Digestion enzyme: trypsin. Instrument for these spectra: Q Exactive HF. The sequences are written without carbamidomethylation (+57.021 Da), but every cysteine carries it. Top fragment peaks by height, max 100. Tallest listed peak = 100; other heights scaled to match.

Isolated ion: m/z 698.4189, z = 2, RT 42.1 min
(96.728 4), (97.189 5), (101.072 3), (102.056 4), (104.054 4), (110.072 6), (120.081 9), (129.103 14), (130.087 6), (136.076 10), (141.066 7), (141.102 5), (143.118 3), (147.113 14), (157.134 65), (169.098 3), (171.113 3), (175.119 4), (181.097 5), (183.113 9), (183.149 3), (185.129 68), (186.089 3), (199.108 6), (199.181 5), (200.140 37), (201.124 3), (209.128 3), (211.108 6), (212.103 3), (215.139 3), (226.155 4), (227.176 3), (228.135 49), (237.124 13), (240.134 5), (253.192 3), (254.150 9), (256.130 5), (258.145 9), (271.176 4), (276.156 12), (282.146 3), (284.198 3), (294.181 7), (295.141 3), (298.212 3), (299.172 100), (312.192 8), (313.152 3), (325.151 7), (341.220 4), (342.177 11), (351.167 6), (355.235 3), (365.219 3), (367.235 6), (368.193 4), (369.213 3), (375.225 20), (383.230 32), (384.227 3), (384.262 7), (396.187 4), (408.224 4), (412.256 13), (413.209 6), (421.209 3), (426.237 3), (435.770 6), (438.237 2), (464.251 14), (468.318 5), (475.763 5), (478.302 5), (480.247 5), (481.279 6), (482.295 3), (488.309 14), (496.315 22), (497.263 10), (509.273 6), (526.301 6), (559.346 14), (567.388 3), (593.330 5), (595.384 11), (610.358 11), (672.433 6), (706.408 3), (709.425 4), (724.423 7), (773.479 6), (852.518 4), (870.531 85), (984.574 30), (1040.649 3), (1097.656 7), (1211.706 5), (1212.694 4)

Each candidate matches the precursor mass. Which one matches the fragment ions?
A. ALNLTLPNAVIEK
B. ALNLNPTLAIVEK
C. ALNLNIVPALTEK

Answer: B
b and y ions matched in the spectrum: 10 for A, 16 for B and 11 for C.

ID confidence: 99%
Explained peaks: 147.113 -> y1, 276.156 -> y2, 375.225 -> y3, 488.309 -> y4, 559.346 -> y5, 672.433 -> y6, 773.479 -> y7, 870.531 -> y8, 435.770 -> y8^2, 984.574 -> y9, 1097.656 -> y10, 1211.706 -> y11, 185.129 -> b2, 299.172 -> b3, 412.256 -> b4, 526.301 -> b5, 129.103 -> y1-H2O, 130.087 -> y1-NH3, 258.145 -> y2-H2O, 852.518 -> y8-H2O, 282.146 -> b3-NH3, 509.273 -> b5-NH3, 157.134 -> a2, 271.176 -> a3, 384.262 -> a4, 171.113 -> int(PT-CO), 181.097 -> int(PT-H2O), 199.108 -> int(PT), 200.140 -> int(LN-CO), 212.103 -> int(NP), 215.139 -> int(TL), 228.135 -> int(LN), 284.198 -> int(AIV), 294.181 -> int(PTL-H2O), 295.141 -> int(NPT-H2O), 298.212 -> int(LAI), 312.192 -> int(PTL), 313.152 -> int(NPT), 341.220 -> int(LNL), 342.177 -> int(NLN), 383.230 -> int(PTLA), 426.237 -> int(LNPT), 496.315 -> int(PTLAI), 595.384 -> int(PTLAIV), 102.056 -> Imm-E